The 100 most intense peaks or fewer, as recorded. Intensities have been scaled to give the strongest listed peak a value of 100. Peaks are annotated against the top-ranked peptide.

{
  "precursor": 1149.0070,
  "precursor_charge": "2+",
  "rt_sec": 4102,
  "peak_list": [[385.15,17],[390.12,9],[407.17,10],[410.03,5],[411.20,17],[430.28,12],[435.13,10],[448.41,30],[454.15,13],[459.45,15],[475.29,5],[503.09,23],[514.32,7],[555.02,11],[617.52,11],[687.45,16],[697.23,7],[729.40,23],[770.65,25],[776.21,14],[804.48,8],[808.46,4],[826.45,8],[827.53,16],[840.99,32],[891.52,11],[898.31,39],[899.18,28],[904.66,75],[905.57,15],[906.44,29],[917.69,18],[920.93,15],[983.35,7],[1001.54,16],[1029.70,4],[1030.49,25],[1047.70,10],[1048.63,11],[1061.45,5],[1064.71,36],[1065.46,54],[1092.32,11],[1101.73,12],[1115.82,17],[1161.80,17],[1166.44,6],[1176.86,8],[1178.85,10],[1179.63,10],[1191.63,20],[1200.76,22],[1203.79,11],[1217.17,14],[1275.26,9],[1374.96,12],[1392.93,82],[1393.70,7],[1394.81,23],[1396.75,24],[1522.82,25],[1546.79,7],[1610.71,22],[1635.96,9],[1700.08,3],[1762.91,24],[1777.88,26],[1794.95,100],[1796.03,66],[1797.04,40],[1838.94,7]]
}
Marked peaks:
y8	904.66
y9	1064.71
y10	1178.85
y12	1392.93
y12(2+)	697.23
y13	1610.71
y15	1794.95
y15(2+)	898.31
b7	687.45
b14	1635.96
y9-NH3	1047.70
y15-NH3	1777.88
b10-H2O	1101.73
a5	475.29
y15 iso1	1796.03
Sequences that fit:
- GMGAWPSW(diox)TLNC(cam)QNSDTLAR (low, 40%)
Neutral mass: 2295.999 Da

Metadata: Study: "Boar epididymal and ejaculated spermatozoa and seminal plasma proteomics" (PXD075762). The sample analysed here came from Sus scrofa domesticus. Sample details: strain: Pietrain; material: epididymal spermatozoa; health: mature fertile; fraction: gel band 18; extract: SDS extraction, SDS-PAGE in-gel tryptic digest. The digest was prepared with trypsin. The peptide ions were fragmented by CID; the mass spectrometer was LTQ Orbitrap Velos. Fragments were measured at unit resolution, so match them within 0.5 m/z.